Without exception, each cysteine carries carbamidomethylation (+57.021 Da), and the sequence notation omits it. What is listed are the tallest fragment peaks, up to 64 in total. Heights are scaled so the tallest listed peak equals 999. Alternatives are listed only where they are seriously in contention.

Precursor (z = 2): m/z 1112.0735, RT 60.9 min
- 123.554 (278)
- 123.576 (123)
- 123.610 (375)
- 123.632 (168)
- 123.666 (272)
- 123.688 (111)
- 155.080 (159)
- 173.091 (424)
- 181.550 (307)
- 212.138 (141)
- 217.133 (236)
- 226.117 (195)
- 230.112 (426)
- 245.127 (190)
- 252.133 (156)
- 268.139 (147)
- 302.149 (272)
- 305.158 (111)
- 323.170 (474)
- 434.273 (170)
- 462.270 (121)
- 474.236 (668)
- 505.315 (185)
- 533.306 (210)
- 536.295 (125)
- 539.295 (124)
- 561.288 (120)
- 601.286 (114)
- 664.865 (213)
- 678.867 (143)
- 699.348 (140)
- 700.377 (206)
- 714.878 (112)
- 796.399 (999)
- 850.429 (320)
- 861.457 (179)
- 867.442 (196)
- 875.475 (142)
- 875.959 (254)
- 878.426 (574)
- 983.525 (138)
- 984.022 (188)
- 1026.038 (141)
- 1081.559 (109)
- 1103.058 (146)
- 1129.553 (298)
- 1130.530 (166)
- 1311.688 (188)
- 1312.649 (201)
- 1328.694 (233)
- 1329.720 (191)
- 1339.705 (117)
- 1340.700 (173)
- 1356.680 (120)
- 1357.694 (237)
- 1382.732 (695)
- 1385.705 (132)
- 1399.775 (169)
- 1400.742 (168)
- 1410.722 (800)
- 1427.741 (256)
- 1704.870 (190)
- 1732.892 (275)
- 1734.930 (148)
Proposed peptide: [Gln->pyro-Glu]-QRGPRGPYPPGPLAPPQPFGPG
Estimated probability: 90%
Modified residues: cyclisation to pyroglutamate on the N-terminus
Elemental formula: C104H151N29O26
Precursor mass error: -2.7 ppm
Share of listed intensity explained: 55%
From protein: Submaxillary gland androgen-regulated protein 3B (SMR3B, P02814)
Protein positions: 23-44
Measured neutral mass: 2222.132 Da
Identified fragments:
| m/z | ion |
|---|---|
| 173.091 | y2+ |
| 217.133 | internal PF-CO |
| 226.117 | internal PQ |
| 230.112 | y3+ |
| 245.127 | internal PF |
| 252.133 | internal PPG |
| 268.139 | b2+ |
| 302.149 | internal PFG |
| 323.170 | internal PPQ |
| 462.270 | internal PPGPL |
| 474.236 | y5+ |
| 533.306 | internal PPGPLA |
| 561.288 | b5-NH3+ |
| 678.867 | b13++ |
| 699.348 | y7+ |
| 796.399 | y8+ |
| 867.442 | y9+ |
| 875.475 | b17++ |
| 878.426 | b8-NH3+ |
| 1026.038 | b20++ |
| 1103.058 | parent-H2O++ |
| 1129.553 | b11-NH3+ |
| 1311.688 | y14-NH3+ |
| 1328.694 | y14+ |
| 1339.705 | b13-NH3+ |
| 1340.700 | b13-NH3+ M+1 |
| 1410.722 | b14-NH3+ |
| 1427.741 | b14+ |
| 1732.892 | b17-NH3+ |

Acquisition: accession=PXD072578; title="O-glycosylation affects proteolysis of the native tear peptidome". Sample: Homo sapiens. Conditions of this sample: material: tear fluid; extract: endogenous peptides (10 kDa filtrate). No protease was used to prepare these peptides. Instrument used: Orbitrap Eclipse. Fragmentation used: HCD.